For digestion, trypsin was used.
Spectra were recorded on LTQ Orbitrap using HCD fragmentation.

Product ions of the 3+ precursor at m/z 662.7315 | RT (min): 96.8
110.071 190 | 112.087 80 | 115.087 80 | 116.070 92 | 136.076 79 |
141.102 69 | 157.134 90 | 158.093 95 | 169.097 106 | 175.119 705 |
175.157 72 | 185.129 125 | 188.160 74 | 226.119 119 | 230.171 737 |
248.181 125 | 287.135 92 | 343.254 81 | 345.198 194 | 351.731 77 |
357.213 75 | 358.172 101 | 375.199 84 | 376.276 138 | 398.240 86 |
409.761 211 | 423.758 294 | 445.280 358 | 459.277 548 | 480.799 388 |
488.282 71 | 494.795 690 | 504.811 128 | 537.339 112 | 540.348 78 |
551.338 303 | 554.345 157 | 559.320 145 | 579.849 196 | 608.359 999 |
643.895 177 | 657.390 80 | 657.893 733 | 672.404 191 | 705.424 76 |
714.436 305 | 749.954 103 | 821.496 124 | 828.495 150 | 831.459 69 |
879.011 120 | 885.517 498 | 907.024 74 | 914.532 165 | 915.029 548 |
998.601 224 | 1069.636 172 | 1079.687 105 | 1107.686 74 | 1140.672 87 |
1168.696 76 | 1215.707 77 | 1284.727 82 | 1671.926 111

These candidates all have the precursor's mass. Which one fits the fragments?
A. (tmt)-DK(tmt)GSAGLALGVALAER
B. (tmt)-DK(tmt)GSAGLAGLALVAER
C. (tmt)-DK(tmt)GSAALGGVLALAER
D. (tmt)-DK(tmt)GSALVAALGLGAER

Option C, (tmt)-DK(tmt)GSAALGGVLALAER. Matching the b and y ions to the spectrum gives 16 for A, 14 for B, 24 for C and 10 for D.

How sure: 0.99
Annotated peaks: 608.359 b(9)²⁺ | 230.171 cleaved tag | 657.893 b(10)²⁺ | 175.119 y(1) | 494.795 b(6)²⁺ | 459.277 b(5)²⁺ | 885.517 y(9) | 714.436 b(11)²⁺ | 551.338 b(7)²⁺ | 423.758 b(4)²⁺ | 998.601 y(10) | 579.849 b(8)²⁺ | 345.198 b(1) | 672.404 y(6) | 1069.636 y(11) | 828.495 y(8) | 559.320 y(5) | 185.129 internal-AL | 821.496 y(15)²⁺ | 749.954 b(12)²⁺ | 358.172 y(3)-NH3 | 158.093 y(1)-NH3 | 287.135 y(2)-NH3 | 157.134 internal-AL-CO | 1140.672 y(12) | 375.199 y(3) | 1284.727 y(14) | 112.087 Imm-R-NH3 | 351.731 b(2)²⁺ | 1215.707 b(9) | 705.424 b(11)-H2O²⁺ | 488.282 y(4)